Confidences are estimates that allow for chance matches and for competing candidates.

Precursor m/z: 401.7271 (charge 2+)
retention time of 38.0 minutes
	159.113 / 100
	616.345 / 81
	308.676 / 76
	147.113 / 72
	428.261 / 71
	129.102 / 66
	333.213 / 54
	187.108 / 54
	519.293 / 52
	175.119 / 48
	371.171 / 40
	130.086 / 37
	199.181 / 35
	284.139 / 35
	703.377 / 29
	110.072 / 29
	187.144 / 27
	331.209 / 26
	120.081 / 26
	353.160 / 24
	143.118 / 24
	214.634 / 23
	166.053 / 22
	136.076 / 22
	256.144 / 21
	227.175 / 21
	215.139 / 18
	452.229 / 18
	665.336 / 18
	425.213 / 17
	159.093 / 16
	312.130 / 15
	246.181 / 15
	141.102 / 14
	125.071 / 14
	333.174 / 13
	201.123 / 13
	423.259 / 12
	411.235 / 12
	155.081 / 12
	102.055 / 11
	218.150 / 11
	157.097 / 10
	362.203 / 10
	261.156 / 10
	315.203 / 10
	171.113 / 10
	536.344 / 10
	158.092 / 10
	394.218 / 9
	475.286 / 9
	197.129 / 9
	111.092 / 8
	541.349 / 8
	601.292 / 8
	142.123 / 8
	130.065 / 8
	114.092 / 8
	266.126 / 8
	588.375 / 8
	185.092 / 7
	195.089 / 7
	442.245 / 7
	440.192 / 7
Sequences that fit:
  VSPWSVK, probability 0.99
Molecular formula: C38H59N9O10; Theoretical neutral mass: 801.4385 Da; Share of listed intensity explained: 53%; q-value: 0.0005; Measured neutral mass: 801.440 Da; Order not fixed by the main ion series: none
Peak labels: y1 at 147.113, y2 at 246.181, y3 at 333.213, y4 at 519.293, y5 at 616.345, y5^2+ at 308.676, y6 at 703.377, b2 at 187.108, y1-H2O at 129.102, y1-NH3 at 130.086, y3-H2O at 315.203, b4-H2O at 452.229, a2 at 159.113, int. SP-CO at 157.097, int. SP at 185.092, int. PW-CO at 256.144, int. PW at 284.139, int. SPW-H2O at 353.160, int. SPW at 371.171, imm. W at 159.093

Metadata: Species of origin: Drosophila melanogaster. Digest: trypsin. Precursors were fragmented using HCD; instrument: Q Exactive.